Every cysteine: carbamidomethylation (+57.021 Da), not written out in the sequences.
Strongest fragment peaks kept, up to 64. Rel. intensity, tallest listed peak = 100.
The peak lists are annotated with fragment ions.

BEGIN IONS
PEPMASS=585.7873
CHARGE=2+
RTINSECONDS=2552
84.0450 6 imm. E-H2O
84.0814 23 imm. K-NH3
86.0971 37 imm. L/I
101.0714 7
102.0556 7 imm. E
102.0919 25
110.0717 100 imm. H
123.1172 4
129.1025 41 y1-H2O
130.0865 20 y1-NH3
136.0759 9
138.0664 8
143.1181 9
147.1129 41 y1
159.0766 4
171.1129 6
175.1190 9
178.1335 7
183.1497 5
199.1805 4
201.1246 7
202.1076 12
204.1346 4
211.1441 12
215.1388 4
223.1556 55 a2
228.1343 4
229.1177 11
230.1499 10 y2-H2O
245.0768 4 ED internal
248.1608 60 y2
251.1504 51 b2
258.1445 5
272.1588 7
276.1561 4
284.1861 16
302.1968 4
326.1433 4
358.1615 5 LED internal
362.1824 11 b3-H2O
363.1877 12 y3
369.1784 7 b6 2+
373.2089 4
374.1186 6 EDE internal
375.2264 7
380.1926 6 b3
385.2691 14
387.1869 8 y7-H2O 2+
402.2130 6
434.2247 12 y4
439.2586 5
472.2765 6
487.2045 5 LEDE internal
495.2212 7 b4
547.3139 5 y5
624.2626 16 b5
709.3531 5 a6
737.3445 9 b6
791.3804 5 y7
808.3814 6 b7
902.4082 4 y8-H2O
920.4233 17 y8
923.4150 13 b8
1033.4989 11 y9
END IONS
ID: HLEDELADTK
Match confidence: confident, 99%
Monoisotopic mass: 1169.5564 Da
Error: +3.1 ppm
Intensity explained: 73%
Cleavages seen: 9 of 9
Protein's organism: Caenorhabditis elegans
Precursor neutral mass: 1169.560 Da
Order taken from the database: none

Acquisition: Organisms in this study: Caenorhabditis elegans and Homo sapiens. The protease here was trypsin. How were the spectra acquired? On Q Exactive HF, using HCD.